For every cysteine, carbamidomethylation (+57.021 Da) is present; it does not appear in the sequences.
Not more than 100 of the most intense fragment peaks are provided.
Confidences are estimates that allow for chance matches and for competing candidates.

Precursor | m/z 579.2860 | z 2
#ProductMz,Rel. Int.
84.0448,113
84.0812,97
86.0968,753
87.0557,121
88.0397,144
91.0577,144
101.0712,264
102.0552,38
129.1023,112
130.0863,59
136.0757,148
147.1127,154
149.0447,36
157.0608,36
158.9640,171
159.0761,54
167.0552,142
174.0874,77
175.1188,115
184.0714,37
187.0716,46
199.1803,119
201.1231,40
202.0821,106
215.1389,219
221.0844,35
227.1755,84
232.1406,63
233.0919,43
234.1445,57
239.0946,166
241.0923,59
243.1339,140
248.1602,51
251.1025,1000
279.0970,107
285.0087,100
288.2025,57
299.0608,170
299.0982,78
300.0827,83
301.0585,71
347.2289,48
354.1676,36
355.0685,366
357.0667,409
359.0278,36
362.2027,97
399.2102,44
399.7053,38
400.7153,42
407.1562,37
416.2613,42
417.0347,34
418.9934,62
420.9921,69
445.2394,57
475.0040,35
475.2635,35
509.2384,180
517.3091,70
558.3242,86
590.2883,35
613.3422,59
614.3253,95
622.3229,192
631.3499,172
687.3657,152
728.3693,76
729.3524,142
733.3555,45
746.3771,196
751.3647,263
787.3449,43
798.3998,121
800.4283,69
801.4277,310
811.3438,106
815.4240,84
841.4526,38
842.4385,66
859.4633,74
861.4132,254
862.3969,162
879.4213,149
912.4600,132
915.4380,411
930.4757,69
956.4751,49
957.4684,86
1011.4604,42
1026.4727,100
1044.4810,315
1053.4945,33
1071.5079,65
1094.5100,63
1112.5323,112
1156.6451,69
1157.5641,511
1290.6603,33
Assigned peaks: 147.1127: y1 | 234.1445: y2 | 347.2289: y3 | 915.4380: y9 | 1044.4810: y10 | 243.1339: b2 | 811.3438: b8 | 1011.4604: b10 | 129.1023: y1-H2O | 130.0863: y1-NH3 | 1026.4727: y10-H2O | 215.1389: a2 | 1157.5641: precursor | 84.0448: imm E-H2O | 84.0812: imm K-NH3 | 86.0968: imm L/I | 102.0552: imm E
Match: IEGSTSVDLSK, carrying a sodium ion in place of a proton (+21.982 Da) at an undetermined site
Probability correct: 75%
Measured neutral mass: 1156.557 Da

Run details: The sample was obtained from Candidatus Nitrosocaldus cavascurensis. The study investigates the subunit composition of the archaeal ammonia monooxygenase (AMO) complex using blue-native PAGE complexome profiling of membrane protein complexes. This dataset covers the thermophilic ammonia-oxidizing archaeon Nitrosocaldus cavascurensis, grown as a bioreactor batch culture; selected gel bands from one membrane preparation were analysed by mass spectrometry. Recorded for this sample: material: cell membrane fraction; medium: freshwater medium with 1 mM ammonium chloride and 1 mM pyruvate; setting: bioreactor batch culture at 68 °C, pH 7.0; extract: n-dodecyl-beta-D-maltoside solubilized membrane proteins, blue-native PAGE gel bands. Cleavage enzyme: trypsin. Measured on Q Exactive HF. Fragments with a clear isotope pattern were recalculated as singly charged ions.